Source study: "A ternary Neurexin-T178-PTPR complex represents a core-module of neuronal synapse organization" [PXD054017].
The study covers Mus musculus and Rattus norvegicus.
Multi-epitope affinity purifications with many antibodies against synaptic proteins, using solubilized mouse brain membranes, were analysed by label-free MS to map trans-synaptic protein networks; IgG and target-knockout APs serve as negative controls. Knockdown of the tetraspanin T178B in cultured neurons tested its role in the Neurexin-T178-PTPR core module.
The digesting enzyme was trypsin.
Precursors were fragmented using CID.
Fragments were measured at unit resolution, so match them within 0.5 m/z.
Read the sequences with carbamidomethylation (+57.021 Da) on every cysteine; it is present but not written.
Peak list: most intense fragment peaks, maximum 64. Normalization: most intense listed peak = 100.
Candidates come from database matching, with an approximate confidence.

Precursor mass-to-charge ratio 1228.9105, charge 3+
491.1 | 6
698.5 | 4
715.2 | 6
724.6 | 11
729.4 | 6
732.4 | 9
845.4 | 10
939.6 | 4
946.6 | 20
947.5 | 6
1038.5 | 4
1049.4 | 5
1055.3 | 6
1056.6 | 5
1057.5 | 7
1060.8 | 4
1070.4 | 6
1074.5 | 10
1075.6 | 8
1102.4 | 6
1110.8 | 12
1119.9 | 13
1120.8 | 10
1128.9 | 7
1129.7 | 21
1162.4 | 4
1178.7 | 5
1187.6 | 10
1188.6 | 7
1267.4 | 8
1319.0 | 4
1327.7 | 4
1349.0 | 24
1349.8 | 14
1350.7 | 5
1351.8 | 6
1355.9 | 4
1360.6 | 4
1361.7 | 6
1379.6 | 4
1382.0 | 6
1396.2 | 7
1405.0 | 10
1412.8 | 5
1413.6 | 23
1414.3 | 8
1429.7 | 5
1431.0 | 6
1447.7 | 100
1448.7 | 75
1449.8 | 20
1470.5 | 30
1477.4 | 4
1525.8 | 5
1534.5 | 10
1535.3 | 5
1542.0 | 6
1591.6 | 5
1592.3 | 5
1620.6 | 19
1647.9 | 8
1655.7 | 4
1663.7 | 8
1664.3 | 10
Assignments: y(4) (491.1), y(6) (732.4), y(7) (845.4), y(8) (946.6), y(9) (1074.5), y(10) (1187.6), y(12) (1447.7), y(12)^2+ (724.6), y(14) (1647.9), y(21)^2+ (1267.4), y(22)^2+ (1349.0), y(23)^2+ (1413.6), y(25)^2+ (1534.5), y(28)^2+ (1663.7), b(25)^2+ (1477.4), y(9)-H2O (1056.6), y(9)-NH3 (1057.5), y(12)-H2O (1429.7), y(8) iso1 (947.5), y(9) iso1 (1075.6), y(10) iso1 (1188.6), y(12) iso1 (1448.7)
Candidates:
1) MDLSGNEIEYM[Oxidation]EPHVFETVPYLQTLQLDSNR, very high
Formula: C161H246N40O55S2; Calculated monoisotopic mass: 3683.7124 Da; Error: -0.7 ppm; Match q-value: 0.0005; Source protein: Leucine-rich repeat transmembrane neuronal protein 1 (Lrrtm1, Q8K377); Protein's organism: Mus musculus